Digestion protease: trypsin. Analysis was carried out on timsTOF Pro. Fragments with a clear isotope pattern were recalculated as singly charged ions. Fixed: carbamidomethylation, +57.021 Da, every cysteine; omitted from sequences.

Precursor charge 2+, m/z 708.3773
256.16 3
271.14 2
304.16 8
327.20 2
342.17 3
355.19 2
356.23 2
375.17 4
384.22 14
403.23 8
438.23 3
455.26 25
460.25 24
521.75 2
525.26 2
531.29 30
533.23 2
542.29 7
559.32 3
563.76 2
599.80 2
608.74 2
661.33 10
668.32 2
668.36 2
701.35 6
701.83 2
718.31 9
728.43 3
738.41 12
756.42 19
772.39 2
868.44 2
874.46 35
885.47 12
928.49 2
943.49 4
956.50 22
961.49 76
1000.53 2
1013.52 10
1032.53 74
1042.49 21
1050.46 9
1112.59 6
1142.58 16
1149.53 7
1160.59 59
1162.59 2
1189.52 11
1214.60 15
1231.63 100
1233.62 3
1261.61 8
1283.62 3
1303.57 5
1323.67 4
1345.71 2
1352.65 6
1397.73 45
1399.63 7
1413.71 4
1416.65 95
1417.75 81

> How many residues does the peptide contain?
13 amino acid residues.

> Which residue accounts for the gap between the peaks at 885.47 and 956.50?
The distance between the peaks is 71.03, which fits the residue mass of alanine (A), 71.04.

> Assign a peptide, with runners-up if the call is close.
AIAQASK[hydroxyisobutyryl]EAGVER
How sure: 0.90
Next best: none close

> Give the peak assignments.
1231.63 → y11
961.49 → y8
1032.53 → y9
1160.59 → y10
874.46 → y7
531.29 → y5
455.26 → b5
460.25 → y4
956.50 → b9
756.42 → b7
1142.58 → y10-H2O
1214.60 → y11-NH3
384.22 → b4
885.47 → b8
738.41 → b7-H2O
1013.52 → b10
304.16 → y2
403.23 → y3
542.29 → b6
1112.59 → b11
943.49 → y8-H2O
438.23 → b5-NH3
256.16 → b3
728.43 → a7
868.44 → b8-NH3
271.14 → int(AQA)
356.23 → a4

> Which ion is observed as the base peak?
At m/z 1231.63 the ion is y11, which denotes the last 11 residues (AQASKEAGVER), charge 1+.

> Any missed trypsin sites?
Missed cleavages: none.